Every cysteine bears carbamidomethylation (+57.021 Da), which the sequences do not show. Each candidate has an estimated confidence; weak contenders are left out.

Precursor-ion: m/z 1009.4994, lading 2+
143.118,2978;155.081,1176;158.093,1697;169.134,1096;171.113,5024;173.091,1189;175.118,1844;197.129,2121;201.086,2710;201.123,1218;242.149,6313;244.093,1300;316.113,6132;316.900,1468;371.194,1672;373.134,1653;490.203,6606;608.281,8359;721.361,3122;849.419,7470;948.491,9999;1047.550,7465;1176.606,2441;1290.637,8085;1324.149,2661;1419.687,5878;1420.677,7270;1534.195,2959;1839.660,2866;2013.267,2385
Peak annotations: [(948.491, "y7"), (608.281, "y4"), (1290.637, "y10"), (849.419, "y6"), (1047.550, "y8"), (490.203, "y3-NH3"), (242.149, "b3"), (316.113, "AED internal"), (1419.687, "y11"), (171.113, "b2"), (721.361, "y5"), (143.118, "a2"), (201.086, "AE internal"), (1176.606, "y9"), (175.118, "y1"), (158.093, "y1-NH3"), (371.194, "b4"), (373.134, "ENE internal"), (244.093, "EN internal"), (173.091, "AE-CO internal")]
First choice: GLAEDIENEVVQITW(diox)NR
Assignment confidence: very likely, 85%
Alternative assignments: none
Explained intensity: 78% | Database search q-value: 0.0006 | Precursor neutral mass: 2016.984 Da | Residues whose order the peaks leave open: G1-L2, D5-I6, T14-N16

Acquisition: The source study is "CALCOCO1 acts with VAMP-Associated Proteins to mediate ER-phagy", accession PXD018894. Organism of origin: Homo sapiens. Experimental condition: strain: Flp-In T-REx HEK293; material: cell lysate; genotype: stable expression of EGFP-CALCOCO1; treatment: bait: EGFP-CALCOCO1; extract: GFP immunoprecipitate. The sample was digested using trypsin. Mass spectrometer: Q Exactive. Fragmentation method: HCD.